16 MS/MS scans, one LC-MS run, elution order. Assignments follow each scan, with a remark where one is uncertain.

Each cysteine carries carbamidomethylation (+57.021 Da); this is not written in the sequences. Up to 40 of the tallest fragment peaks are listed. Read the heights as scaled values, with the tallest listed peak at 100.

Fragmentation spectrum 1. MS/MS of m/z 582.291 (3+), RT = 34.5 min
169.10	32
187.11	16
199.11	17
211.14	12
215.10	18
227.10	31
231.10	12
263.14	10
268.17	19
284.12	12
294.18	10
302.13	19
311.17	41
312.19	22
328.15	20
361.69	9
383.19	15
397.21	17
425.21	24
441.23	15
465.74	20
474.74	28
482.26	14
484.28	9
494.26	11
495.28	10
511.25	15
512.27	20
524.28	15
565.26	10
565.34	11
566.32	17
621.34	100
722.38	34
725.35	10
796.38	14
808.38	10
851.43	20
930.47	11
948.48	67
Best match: VDPAVENAPETPVYSR at M+1
Assignment confidence: 99%
Modified residues: none | Calculated mass: 1742.8475 Da | Cleavages seen: 10 of 15
Peak assignments:
621.34: y5+
948.48: y8+
311.17: y5++
722.38: y6+
169.10: int(PA)
227.10: int(PE)
474.74: y8++
425.21: y3+
328.15: int(PET)
465.74: y8-H2O++
851.43: y7+
268.17: int(PAV)
215.10: b2+
199.11: int(TP)
397.21: int(PAVE)
187.11: a2+
383.19: b4+
511.25: int(PAVEN)
524.28: y4+
796.38: b8+
482.26: b5+
284.12: int(DPA)
231.10: int(ET)
930.47: y8-H2O+
263.14: int(VY)
725.35: b7+
361.69: y6++

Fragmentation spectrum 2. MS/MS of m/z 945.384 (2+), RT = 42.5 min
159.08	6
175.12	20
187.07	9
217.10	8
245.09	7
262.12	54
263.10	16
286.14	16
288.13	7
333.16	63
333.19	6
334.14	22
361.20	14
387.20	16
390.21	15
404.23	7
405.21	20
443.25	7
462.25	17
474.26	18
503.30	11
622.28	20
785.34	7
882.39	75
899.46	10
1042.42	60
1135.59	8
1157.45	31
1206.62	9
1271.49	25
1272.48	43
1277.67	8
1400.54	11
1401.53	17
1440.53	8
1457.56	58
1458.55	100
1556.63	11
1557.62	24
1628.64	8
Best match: FNAVGEN(+0.98)DCPYCTWR
Assignment confidence: 80%
Peak assignments:
1458.55: y11+
882.39: y6+
333.16: b3+
1042.42: y7+
262.12: b2+
1272.48: y9+
1157.45: y8+
1557.62: y12+
622.28: y4+
175.12: y1+
1401.53: y10+
462.25: y3+
286.14: int(VGE)
361.20: y2+
187.07: int(GE)
1440.53: y11-H2O+
1628.64: y13+
245.09: b2-NH3+
785.34: y5+
288.13: int(TW)
159.08: int(GE-CO)

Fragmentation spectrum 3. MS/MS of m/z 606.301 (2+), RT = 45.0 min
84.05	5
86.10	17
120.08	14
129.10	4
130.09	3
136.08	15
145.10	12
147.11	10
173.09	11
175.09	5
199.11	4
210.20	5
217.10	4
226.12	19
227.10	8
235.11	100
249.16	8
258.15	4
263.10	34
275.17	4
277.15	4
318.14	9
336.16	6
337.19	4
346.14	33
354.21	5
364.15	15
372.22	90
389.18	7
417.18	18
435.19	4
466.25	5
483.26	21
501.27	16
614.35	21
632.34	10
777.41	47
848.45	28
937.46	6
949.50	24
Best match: DFTAYIEPQK
Assignment confidence: 99%
Modified residues: none | Calculated mass: 1210.5870 Da | Cleavages seen: 8 of 9
Peak assignments:
235.11: a2+
372.22: y3+
777.41: y6+
263.10: b2+
346.14: b3-H2O+
848.45: y7+
949.50: y8+
483.26: y4-H2O+
614.35: y5+
226.12: int(PQ)
417.18: b4-H2O+
86.10: immonium L/I
501.27: y4+
136.08: immonium Y
364.15: b3+
120.08: immonium F
145.10: int(TA-CO)
173.09: int(TA)
147.11: y1+
227.10: int(EP)
249.16: int(YI-CO)
336.16: a3+
84.05: immonium E-H2O
466.25: y8-H2O++
354.21: y3-H2O+
275.17: y2+
435.19: b4+
258.15: y2-NH3+
129.10: y1-H2O+
277.15: int(YI)
199.11: int(EP-CO)
130.09: y1-NH3+

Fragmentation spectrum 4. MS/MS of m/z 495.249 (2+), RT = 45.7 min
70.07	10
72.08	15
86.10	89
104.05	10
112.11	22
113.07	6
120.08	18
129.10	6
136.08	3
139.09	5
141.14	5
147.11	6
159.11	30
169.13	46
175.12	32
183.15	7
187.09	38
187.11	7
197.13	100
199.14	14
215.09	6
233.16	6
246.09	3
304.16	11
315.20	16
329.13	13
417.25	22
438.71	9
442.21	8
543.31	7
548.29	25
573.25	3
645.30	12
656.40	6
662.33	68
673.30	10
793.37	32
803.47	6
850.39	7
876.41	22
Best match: (+26.02)-LGMNMIER
Assignment confidence: 85%
Modified residues: an acetaldehyde adduct on the N-terminus | Calculated mass: 988.4834 Da | Cleavages seen: 7 of 7
Peak assignments:
197.13: b2+
86.10: immonium L/I
662.33: y5+
169.13: a2+
793.37: y6+
175.12: y1+
548.29: y4+
112.11: a1+
417.25: y3+
645.30: y5-NH3+
304.16: y2+
104.05: immonium M
442.21: b4+
850.39: y7+
246.09: int(MN)
573.25: b5+

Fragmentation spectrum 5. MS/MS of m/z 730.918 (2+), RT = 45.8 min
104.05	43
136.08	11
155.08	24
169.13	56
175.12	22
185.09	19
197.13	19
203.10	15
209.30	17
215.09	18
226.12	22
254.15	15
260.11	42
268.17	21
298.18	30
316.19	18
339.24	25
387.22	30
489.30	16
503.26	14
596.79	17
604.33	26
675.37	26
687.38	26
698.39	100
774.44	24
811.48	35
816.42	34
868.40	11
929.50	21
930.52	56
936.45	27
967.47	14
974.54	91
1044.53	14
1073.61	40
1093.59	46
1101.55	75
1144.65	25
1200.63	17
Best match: TTLAVYIPQQGIR at M+1
Assignment confidence: 99%
Modified residues: none | Calculated mass: 1458.8195 Da | Cleavages seen: 7 of 12
Peak assignments:
698.39: y6+
974.54: y8+
1073.61: y9+
811.48: y7+
387.22: b4+
298.18: b3-H2O+
1144.65: y10+
175.12: y1+
185.09: b2-H2O+
316.19: b3+
203.10: b2+
136.08: immonium Y

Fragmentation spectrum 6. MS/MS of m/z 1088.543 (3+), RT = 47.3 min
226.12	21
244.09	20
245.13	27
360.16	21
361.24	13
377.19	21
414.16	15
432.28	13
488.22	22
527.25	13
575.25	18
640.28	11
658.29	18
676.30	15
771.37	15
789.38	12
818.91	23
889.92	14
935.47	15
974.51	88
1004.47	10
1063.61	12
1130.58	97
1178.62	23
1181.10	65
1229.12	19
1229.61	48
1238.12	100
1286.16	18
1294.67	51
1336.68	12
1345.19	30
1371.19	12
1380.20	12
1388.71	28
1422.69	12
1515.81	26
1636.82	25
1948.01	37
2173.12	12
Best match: MIDQSTLNTSPQPTITIEDDRTGMSVATLK
Assignment confidence: 99%
Modified residues: none | Calculated mass: 3262.6061 Da | Cleavages seen: 15 of 29
Peak assignments:
1238.12: y23++
1130.58: y21++
974.51: y18++
1181.10: y22++
1294.67: y24++
1229.61: y23-H2O++ 13C
1948.01: y18+
1345.19: y25++
1388.71: y26++
245.13: b2+
1636.82: y15+
818.91: y15++
1178.62: y11+
488.22: b4+
226.12: int(PQ)
360.16: b3+
244.09: int(DQ)
1229.12: y23-H2O++
658.29: b6-H2O+
575.25: b5+
1286.16: y24-NH3++
676.30: b6+
771.37: b7-H2O+
361.24: y3+
432.28: y4+
1380.20: y26-NH3++
1336.68: y25-NH3++
789.38: b7+
1422.69: y13+
2173.12: y20+
1004.47: b9+

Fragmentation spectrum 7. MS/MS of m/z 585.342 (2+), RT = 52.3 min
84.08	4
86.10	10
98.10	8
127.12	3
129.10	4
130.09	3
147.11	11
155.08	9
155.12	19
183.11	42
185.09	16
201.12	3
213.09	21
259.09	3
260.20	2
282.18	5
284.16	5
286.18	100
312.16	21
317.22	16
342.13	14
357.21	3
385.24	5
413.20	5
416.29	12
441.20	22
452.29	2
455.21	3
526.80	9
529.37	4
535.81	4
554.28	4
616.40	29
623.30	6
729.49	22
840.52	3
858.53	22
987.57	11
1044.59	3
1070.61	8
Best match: (+26.02)-VGEEISIVGIK
Assignment confidence: 75%
Peak assignments:
183.11: b2+
616.40: y6+
441.20: b4+
858.53: y8+
729.49: y7+
312.16: b3+
155.12: a2+
317.22: y3+
416.29: y4+
987.57: y9+
147.11: y1+
86.10: immonium L/I
98.10: a1+
623.30: b6-H2O+
413.20: a4+
284.16: a3+
529.37: y5+
84.08: immonium K-NH3
554.28: b5+
129.10: y1-H2O+
130.09: y1-NH3+
840.52: y8-H2O+
357.21: int(SIVG)
201.12: int(IS)
1044.59: y10+
259.09: int(EE)
260.20: y2+

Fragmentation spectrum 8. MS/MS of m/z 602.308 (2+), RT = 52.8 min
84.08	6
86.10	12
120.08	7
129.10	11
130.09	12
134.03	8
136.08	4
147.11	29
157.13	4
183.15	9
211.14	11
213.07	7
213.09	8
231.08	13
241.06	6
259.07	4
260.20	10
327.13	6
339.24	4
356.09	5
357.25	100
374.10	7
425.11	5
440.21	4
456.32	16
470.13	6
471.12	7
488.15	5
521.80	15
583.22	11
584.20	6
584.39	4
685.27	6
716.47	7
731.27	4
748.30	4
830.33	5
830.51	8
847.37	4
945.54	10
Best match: no confident match

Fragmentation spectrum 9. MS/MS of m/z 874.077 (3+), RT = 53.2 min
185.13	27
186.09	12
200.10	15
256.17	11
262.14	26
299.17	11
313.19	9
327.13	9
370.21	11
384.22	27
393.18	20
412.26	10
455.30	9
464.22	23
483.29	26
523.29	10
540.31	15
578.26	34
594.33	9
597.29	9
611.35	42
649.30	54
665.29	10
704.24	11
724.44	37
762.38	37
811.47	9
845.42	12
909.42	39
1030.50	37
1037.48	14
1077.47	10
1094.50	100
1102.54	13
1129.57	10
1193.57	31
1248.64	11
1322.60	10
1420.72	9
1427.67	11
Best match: AIAQVGAISAGN(+0.98)DEEVGQM(+15.99)IANAMDK
Assignment confidence: 90%
Modified residues: deamidation on N12 and oxidation on M19 | Calculated mass: 2619.2156 Da | Cleavages seen: 19 of 25
Peak assignments:
1094.50: y10+
649.30: y6+
611.35: b7+
909.42: y8+
762.38: y7+
724.44: b8+
1030.50: y10-CH4SO+
578.26: y5+
1193.57: y11+
384.22: b4+
185.13: b2+
262.14: y2+
483.29: b5+
464.22: y4+
393.18: y3+
200.10: int(AQ)
540.31: b6+
1037.48: y9+
845.42: y8-CH4SO+
186.09: int(GQ)
1427.67: b15+
370.21: int(IANA)
299.17: int(AQV)
256.17: b3+
1322.60: y12+
523.29: b6-NH3+
1077.47: y10-NH3+
1129.57: y11-CH4SO+
412.26: int(IAQV)
313.19: int(IAQ)
811.47: b9+
594.33: b7-NH3+
455.30: a5+
597.29: y11++

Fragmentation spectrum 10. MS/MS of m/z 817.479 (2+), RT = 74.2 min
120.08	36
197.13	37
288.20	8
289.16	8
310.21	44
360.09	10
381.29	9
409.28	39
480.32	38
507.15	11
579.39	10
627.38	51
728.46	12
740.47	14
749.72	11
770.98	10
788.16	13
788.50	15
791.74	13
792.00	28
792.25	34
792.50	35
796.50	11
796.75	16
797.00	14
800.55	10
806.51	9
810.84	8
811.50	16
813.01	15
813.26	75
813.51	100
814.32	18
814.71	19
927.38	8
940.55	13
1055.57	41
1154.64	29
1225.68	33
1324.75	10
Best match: (+26.02)-LGIVAVDEAIPLELR
Assignment confidence: 90%
Modified residues: an acetaldehyde adduct on the N-terminus | Calculated mass: 1632.9451 Da | Cleavages seen: 10 of 14
Peak assignments:
627.38: y5+
310.21: b3+
1055.57: y9+
409.28: b4+
480.32: b5+
197.13: b2+
1225.68: y11+
1154.64: y10+
811.50: y7+
740.47: y6+
940.55: y8+
579.39: b6+
1324.75: y12+
381.29: a4+
288.20: y2+

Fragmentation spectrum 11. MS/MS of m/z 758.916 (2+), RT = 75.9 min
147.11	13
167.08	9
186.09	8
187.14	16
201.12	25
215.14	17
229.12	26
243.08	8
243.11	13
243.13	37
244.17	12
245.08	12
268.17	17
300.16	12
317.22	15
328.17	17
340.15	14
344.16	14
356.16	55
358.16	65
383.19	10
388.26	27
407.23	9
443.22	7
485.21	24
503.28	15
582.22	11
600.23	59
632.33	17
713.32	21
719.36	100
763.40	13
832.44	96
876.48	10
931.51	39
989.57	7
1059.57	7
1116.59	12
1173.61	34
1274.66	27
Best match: DLLGEILGN(+0.98)AIYPK
Assignment confidence: 85%
Modified residues: deamidation on N9 | Calculated mass: 1515.8185 Da | Cleavages seen: 7 of 13
Peak assignments:
229.12: b2+
201.12: a2+
503.28: y4-NH3+
763.40: y7+
147.11: y1+
244.17: y2+
876.48: y8+
407.23: y3+
989.57: y9+

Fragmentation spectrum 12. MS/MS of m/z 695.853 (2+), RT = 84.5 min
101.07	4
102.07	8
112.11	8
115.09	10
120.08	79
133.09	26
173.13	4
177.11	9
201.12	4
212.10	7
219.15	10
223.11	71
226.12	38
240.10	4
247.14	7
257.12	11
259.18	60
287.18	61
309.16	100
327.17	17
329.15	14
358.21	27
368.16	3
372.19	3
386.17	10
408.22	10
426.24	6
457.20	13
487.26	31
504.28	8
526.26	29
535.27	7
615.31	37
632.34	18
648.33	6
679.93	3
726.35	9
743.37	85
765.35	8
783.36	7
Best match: (+26.02)-FLAEQQPQTVFG
Assignment confidence: 85%
Modified residues: an acetaldehyde adduct on the N-terminus | Calculated mass: 1389.6929 Da | Cleavages seen: 6 of 11
Peak assignments:
309.16: int(PQT-H2O)
743.37: b6+
120.08: immonium F
223.11: y2+
287.18: b2+
259.18: a2+
226.12: int(QP)
615.31: b5+
487.26: b4+
358.21: b3+
327.17: int(PQT)
329.15: int(AEQ)
457.20: int(AEQQ)
257.12: int(QQ)
386.17: int(EQQ)
219.15: int(VF-CO)
726.35: b6-NH3+
247.14: int(VF)
648.33: y6+
426.24: int(PQTV)
201.12: int(TV)
101.07: immonium Q
173.13: int(TV-CO)
368.16: int(EQQ-H2O)

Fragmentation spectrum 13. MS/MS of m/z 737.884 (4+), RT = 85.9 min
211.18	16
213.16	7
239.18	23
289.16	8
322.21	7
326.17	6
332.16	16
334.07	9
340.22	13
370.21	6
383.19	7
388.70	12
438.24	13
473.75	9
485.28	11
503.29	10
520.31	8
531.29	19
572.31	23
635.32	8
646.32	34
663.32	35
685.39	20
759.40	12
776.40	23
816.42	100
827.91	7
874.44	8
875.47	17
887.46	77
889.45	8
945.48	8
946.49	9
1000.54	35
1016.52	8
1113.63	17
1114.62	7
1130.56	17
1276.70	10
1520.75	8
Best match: (+26.02)-IVTYCLVAGGTGPLDEYLIAGIDEINR
Assignment confidence: 85%
Modified residues: an acetaldehyde adduct on the N-terminus | Calculated mass: 2947.5001 Da | Cleavages seen: 16 of 26
Peak assignments:
816.42: y7+
887.46: y8+
663.32: b5+
1000.54: y9+
646.32: y5+
776.40: b6+
239.18: b2+
531.29: y4+
875.47: b7+
1113.63: y10+
211.18: a2+
340.22: b3+
759.40: y6+
485.28: b4-H2O+
503.29: b4+
1276.70: y11+
1520.75: y13+
289.16: y2+
635.32: a5+
383.19: int(GPLD)
213.16: int(LV)
322.21: b3-H2O+
326.17: int(PLD)

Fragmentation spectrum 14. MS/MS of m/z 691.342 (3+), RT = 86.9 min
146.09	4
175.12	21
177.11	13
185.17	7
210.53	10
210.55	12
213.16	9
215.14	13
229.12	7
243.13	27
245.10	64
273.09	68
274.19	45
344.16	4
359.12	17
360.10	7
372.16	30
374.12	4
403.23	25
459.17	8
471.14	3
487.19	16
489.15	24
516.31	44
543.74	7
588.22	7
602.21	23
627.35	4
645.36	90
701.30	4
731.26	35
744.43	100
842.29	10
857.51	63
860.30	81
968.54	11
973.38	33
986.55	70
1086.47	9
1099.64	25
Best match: (+26.02)-DMVDDEELLELVELEVR
Assignment confidence: 90%
Modified residues: an acetaldehyde adduct on the N-terminus | Calculated mass: 2071.0031 Da | Cleavages seen: 15 of 16
Peak assignments:
744.43: y6+
645.36: y5+
860.30: b7+
986.55: y8+
273.09: b2+
245.10: a2+
857.51: y7+
274.19: y2+
516.31: y4+
731.26: b6+
973.38: b8+
372.16: b3+
243.13: int(EL)
403.23: y3+
1099.64: y9+
489.15: int(DDEE)
602.21: b5+
175.12: y1+
487.19: b4+
215.14: int(EL-CO)
968.54: y8-H2O+
842.29: b7-H2O+
1086.47: b9+
213.16: int(LV)
459.17: int(VDDE)
185.17: int(LV-CO)
360.10: int(DDE)
229.12: int(VE)
344.16: a3+
374.12: int(DEE)
627.35: y5-H2O+

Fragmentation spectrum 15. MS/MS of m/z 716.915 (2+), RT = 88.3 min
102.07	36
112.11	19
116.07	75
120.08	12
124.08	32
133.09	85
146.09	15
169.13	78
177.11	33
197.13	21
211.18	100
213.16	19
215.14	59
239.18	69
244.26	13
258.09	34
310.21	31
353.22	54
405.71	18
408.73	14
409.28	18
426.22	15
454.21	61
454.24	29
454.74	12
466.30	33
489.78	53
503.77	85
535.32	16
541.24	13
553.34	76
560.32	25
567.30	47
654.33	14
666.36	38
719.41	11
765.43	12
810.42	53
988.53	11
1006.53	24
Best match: (+26.02)-VINLSPCPVLVVP
Assignment confidence: 80%
Peak assignments:
211.18: a2+
553.34: b5+
116.07: y1+
239.18: b2+
454.21: int(PCPV)
215.14: y2+
353.22: b3+
810.42: b7+
567.30: int(PCPVL)
666.36: int(PCPVLV)
466.30: b4+
310.21: int(PVL)
1006.53: b9+
197.13: y2-H2O+
409.28: y4-H2O+
535.32: b5-H2O+
988.53: b9-H2O+

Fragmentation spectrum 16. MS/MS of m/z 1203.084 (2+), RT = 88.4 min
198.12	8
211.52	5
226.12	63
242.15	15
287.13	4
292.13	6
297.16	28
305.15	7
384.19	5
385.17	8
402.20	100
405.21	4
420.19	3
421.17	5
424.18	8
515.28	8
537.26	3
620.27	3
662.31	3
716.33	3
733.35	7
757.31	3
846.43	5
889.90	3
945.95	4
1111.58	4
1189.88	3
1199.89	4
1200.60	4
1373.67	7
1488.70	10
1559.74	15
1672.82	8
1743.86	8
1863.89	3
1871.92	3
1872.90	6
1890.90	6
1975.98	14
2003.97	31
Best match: IQYQEALADFDSFLNLLPQAS + a sodium ion in place of a proton (+21.982 Da) (site open)
Assignment confidence: 90%
Peak assignments:
402.20: y4+
226.12: int(PQ)
2003.97: b17+
297.16: int(PQA)
242.15: b2+
1559.74: y14+
1975.98: a17+
1488.70: y13+
1672.82: y15+
1743.86: y16+
385.17: y4-NH3+
198.12: int(PQ-CO)
515.28: y5+
733.35: b6+
305.15: y3+
1373.67: y12+
1890.90: b16+
1872.90: y17+
292.13: int(QY)
384.19: y4-H2O+
421.17: int(YQE)
846.43: b7+
287.13: y3-H2O+
405.21: b3+
662.31: b5+
716.33: b6-NH3+
420.19: int(QYQ)

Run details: The specimen is from Synechocystis sp. PCC 6803 substr. GT-I. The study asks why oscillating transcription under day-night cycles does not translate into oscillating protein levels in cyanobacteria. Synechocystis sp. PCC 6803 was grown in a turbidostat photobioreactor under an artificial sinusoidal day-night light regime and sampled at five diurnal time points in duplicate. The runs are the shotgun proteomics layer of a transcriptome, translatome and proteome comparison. Experimental condition: strain: PCC 6803 substrain GT-I; material: cells; medium: BG-11; setting: turbidostat photobioreactor, artificial day-night light regime, 7% CO2. The peptides result from digestion with trypsin. Acquisition details: instrument Q Exactive HF, fragmentation HCD.